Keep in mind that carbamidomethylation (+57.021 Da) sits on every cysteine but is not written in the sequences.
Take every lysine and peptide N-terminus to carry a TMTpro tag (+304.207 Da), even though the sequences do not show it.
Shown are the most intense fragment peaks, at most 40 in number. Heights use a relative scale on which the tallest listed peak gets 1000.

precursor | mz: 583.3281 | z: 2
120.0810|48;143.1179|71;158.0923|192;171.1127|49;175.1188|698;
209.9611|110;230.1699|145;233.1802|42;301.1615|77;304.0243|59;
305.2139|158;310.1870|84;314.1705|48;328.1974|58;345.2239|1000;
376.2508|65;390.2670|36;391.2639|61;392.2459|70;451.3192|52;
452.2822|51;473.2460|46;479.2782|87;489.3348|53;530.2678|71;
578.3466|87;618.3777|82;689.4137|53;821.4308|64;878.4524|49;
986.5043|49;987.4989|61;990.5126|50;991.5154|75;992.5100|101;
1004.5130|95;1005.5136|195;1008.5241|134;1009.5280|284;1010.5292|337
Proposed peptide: SSVQDGLR, 0.98
PTMs: only the fixed ones; Share of listed intensity explained: 50%; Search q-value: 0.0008; Species: Rattus norvegicus; Cleavage: one end was not made by the enzyme; Order taken from the database: Q4-D5
Ions assigned: 143.1179 is internal-GL-CO, 158.0923 is y(1)-NH3, 171.1127 is internal-GL, 175.1188 is y(1), 305.2139 is intact tag, 328.1974 is y(3)-NH3, 345.2239 is y(3), 392.2459 is b(1), 479.2782 is b(2), 578.3466 is b(3), 821.4308 is b(5), 878.4524 is b(6)

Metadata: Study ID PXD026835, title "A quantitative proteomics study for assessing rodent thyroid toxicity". The biological material was derived from Rattus norvegicus. Proteins were cut into peptides with trypsin. The measurements used Q Exactive HF as the mass spectrometer and HCD for fragmentation.